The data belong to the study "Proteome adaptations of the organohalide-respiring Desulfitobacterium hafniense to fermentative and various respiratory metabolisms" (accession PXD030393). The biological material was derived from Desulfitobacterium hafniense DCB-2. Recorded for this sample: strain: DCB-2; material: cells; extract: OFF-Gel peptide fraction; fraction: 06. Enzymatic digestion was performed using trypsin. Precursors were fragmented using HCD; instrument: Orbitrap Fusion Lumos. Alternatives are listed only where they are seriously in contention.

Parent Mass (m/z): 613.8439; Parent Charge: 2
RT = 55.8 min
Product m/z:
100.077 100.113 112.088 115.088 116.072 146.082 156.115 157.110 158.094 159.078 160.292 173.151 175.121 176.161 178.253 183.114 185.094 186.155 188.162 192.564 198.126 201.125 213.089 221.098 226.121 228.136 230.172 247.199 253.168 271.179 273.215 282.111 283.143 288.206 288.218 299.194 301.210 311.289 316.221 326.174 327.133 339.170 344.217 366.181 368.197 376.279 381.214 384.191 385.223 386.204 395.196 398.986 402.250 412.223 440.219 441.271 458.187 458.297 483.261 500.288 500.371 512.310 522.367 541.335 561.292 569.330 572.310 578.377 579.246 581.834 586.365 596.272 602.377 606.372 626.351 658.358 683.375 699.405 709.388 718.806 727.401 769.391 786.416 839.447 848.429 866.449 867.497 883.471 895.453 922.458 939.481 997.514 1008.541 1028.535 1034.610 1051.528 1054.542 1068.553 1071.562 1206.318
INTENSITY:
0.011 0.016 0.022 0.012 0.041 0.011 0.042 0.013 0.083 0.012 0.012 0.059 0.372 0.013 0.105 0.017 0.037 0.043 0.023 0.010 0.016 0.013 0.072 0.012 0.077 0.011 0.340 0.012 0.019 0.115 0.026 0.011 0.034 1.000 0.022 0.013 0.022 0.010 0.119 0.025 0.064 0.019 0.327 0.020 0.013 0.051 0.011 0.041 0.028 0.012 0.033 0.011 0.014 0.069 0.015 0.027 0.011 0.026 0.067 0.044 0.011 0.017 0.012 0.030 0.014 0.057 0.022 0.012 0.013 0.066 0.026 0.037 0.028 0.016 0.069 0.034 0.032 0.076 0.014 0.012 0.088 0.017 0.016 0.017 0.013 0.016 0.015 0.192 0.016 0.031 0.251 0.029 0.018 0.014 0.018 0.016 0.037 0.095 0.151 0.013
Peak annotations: 288.206: y2, 175.121: y1, 230.172: tag ion, 344.217: b1, 939.481: b7, 883.471: y8, 316.221: a1, 271.179: y2-NH3, 727.401: b5, 158.094: y1-NH3, 226.121: int. PQ, 699.405: a5, 213.089: int. PD, 626.351: b4, 483.261: y4-NH3, 569.330: b3, 500.288: y4, 384.191: int. PQGT, 185.094: int. PD-CO, 596.272: int. PQGTPD, 283.143: int. PQG, 658.358: y6, 922.458: b7-NH3, 541.335: a3, 385.223: y3-H2O, 441.271: b2, 326.174: int. PDL, 112.088: imm. R-NH3, 769.391: y7-NH3, 866.449: y8-NH3, 786.416: y7, 198.126: int. PQ-CO, 709.388: b5-H2O, 157.110: y1-H2O, 159.078: int. GT, 386.204: y3-NH3
Candidate sequences:
1. [+229.1629]-NPQGTPDLR (confidence 99%)
Modified residues: a TMT 6/10/11-plex tag on the N-terminus
Elemental formula: C49[13C]4H88N15[15N]O17
Calculated mass: 1225.6618 Da
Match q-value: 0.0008
Order taken from the database: P6-D7